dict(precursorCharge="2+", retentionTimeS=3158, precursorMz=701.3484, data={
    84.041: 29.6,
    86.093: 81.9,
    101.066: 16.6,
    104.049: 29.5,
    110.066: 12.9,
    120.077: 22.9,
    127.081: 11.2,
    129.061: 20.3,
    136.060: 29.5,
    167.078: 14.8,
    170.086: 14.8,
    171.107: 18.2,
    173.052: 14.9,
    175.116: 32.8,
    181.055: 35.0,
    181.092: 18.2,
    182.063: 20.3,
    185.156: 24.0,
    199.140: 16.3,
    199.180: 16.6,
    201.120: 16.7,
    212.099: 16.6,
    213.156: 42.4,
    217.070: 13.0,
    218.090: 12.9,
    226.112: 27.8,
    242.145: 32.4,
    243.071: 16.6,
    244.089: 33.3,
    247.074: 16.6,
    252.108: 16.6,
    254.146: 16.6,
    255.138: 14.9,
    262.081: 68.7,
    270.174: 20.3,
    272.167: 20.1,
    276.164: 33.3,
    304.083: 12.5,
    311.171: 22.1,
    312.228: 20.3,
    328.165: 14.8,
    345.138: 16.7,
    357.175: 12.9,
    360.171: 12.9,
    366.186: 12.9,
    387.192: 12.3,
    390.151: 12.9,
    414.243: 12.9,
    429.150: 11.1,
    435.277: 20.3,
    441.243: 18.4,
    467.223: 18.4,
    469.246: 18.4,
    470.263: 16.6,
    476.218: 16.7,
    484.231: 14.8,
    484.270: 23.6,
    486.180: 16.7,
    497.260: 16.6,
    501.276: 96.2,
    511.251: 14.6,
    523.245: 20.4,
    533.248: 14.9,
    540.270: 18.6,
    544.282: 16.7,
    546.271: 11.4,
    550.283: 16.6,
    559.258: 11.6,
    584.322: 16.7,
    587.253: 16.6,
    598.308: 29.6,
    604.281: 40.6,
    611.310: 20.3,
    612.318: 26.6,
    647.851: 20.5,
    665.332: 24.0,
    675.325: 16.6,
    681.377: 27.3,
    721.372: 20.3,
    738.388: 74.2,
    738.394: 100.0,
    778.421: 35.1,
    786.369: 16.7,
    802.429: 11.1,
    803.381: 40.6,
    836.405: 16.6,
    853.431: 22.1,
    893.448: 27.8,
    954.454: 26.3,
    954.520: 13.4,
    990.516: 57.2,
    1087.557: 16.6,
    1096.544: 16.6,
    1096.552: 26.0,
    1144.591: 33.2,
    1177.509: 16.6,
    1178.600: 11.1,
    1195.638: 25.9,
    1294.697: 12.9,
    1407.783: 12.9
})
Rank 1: EQGPPDLDDIFR
Confidence: highly likely
PTMs: none
Calculated mass: 1400.6572 Da
Intensity explained: 10%
Cleavages seen: 7 of 11
Observed mass: 1400.682 Da
Residues the ladder does not order: E1-Q2, I10-R12
Identified fragments: {"435.277": "y3+", "544.282": "y9++", "665.332": "y5+", "778.421": "y6+", "893.448": "y7+", "990.516": "y8+", "1087.557": "y9+", "1144.591": "y10+"}

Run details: Peptides were generated by digestion with trypsin.